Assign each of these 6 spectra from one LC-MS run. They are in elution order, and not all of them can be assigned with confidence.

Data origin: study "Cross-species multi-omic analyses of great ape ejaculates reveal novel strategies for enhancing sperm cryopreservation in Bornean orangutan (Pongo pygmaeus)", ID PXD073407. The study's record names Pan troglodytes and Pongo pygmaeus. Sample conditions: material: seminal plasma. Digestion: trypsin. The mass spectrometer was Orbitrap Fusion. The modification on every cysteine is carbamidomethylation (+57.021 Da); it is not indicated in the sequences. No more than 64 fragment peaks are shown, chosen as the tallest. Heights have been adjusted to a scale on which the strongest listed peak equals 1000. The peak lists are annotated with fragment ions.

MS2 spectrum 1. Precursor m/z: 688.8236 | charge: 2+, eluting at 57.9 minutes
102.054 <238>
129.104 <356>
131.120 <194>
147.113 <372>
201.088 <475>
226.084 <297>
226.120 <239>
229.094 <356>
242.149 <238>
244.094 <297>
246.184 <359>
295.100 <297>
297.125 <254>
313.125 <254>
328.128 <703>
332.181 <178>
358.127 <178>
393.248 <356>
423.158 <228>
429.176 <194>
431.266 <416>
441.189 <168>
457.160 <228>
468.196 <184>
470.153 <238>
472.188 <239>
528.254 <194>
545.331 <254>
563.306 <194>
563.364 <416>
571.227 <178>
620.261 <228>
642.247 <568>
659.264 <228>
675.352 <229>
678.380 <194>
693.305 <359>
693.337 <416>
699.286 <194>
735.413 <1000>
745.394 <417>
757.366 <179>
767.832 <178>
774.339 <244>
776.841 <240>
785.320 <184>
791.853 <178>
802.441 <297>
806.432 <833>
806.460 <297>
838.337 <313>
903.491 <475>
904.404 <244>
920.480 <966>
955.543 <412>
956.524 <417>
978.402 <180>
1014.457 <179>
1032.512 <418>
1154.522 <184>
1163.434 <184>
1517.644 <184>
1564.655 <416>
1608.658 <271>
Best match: unassigned
Neutral mass: 1375.633 Da

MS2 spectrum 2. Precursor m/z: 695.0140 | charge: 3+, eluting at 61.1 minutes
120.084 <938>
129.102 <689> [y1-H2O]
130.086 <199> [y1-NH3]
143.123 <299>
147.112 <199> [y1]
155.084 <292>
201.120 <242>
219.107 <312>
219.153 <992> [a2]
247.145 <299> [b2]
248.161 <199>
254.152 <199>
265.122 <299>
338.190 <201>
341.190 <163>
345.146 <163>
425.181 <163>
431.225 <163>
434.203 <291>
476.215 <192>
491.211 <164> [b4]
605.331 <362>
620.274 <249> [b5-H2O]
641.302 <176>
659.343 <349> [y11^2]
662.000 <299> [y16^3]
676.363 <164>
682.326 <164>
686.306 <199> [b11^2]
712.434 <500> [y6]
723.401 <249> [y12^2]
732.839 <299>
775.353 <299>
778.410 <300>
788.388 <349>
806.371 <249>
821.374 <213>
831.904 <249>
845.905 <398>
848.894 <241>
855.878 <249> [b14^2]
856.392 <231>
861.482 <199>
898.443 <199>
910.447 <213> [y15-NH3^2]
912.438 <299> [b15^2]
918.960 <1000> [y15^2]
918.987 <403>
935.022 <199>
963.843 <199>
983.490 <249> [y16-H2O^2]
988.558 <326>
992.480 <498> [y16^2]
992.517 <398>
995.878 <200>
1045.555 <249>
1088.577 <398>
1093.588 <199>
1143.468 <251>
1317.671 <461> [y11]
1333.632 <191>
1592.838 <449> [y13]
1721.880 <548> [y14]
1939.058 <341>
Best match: VFDEFKPLVEEPQNLIK, carrying a potassium ion in place of a proton (+37.956 Da) at an undetermined site
Est. probability: 0.90
Neutral mass: 2082.020 Da

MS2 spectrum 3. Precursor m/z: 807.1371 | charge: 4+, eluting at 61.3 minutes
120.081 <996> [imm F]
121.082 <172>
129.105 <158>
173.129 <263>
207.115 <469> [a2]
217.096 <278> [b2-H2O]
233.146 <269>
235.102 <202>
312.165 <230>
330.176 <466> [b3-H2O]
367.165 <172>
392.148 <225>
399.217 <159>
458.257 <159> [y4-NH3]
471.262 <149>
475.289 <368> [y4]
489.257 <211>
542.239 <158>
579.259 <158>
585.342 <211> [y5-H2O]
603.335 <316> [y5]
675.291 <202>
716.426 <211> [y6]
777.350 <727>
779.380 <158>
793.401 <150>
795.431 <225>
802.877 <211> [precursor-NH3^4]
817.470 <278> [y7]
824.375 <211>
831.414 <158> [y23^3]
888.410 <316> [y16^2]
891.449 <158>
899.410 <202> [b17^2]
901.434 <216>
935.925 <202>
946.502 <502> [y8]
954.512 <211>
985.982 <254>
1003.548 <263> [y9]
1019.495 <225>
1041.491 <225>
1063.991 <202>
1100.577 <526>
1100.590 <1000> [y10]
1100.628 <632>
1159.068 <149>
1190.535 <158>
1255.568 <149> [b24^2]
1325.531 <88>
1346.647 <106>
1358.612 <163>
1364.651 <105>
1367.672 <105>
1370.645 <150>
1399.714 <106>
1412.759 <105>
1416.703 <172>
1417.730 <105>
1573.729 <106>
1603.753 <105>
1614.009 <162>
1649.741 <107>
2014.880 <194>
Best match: FSLESLGISSLQTSDHGTVQPGETIQSQIK plus a calcium ion in place of two protons (+37.947 Da), site not determined
Est. probability: 0.40
Neutral mass: 3224.519 Da

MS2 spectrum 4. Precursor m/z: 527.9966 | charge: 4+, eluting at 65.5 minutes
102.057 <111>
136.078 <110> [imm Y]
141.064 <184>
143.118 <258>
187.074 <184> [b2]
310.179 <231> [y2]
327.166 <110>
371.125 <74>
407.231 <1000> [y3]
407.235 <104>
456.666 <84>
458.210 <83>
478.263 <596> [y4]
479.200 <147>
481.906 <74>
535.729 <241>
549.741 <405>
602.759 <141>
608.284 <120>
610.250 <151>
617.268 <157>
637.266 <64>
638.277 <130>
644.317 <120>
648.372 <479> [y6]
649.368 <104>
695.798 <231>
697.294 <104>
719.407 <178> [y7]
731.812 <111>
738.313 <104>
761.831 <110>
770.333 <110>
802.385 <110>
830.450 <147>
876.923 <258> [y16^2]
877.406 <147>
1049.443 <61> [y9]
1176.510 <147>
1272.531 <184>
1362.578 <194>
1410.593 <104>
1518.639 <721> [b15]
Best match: ADAVTLDGGFIYEAGLAPYK, carrying a calcium ion in place of two protons (+37.947 Da) at an undetermined site
Est. probability: 0.40
Neutral mass: 2107.957 Da

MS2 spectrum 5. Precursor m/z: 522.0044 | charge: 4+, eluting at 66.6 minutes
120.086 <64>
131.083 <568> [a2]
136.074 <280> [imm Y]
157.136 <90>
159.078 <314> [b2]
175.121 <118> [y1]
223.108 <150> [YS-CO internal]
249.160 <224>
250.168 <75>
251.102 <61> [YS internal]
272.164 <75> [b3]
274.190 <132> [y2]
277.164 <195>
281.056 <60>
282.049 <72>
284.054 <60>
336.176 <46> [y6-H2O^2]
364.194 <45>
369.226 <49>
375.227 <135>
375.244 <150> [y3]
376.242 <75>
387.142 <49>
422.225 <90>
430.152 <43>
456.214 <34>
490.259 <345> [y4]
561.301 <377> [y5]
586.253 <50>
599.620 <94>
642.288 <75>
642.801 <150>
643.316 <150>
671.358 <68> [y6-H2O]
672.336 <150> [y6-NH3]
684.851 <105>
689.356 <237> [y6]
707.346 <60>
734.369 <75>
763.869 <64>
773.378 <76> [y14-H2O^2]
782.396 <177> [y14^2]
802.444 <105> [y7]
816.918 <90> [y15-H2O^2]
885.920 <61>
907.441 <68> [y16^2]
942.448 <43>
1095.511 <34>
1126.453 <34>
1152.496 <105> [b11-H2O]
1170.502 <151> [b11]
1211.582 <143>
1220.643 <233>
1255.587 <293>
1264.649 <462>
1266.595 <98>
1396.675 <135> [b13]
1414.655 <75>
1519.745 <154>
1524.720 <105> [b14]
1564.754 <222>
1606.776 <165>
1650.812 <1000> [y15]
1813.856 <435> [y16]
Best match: SALYSPSDPLTLLQADTVR and a calcium ion in place of two protons (+37.947 Da), position not fixed by the fragments
Est. probability: 0.90
Neutral mass: 2083.988 Da

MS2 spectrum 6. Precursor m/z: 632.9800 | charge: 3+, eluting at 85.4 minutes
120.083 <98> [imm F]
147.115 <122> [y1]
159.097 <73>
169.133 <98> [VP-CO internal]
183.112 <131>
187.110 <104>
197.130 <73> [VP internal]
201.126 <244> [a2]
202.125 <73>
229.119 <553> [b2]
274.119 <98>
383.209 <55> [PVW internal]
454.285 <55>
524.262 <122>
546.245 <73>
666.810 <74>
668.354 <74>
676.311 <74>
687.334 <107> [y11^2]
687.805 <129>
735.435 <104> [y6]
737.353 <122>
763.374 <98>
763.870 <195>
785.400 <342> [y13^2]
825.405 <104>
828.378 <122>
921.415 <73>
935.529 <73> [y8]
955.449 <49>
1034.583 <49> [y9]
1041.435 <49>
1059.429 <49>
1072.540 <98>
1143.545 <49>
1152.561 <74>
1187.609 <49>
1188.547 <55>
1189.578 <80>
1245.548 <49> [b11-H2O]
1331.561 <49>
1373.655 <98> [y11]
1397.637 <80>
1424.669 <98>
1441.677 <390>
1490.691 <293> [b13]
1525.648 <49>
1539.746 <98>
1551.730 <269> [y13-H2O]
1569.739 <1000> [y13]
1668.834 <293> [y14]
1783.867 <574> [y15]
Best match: LDVPVWDVEATLNFLK plus a calcium ion in place of two protons (+37.947 Da), site not determined
Est. probability: 0.90
Neutral mass: 1895.918 Da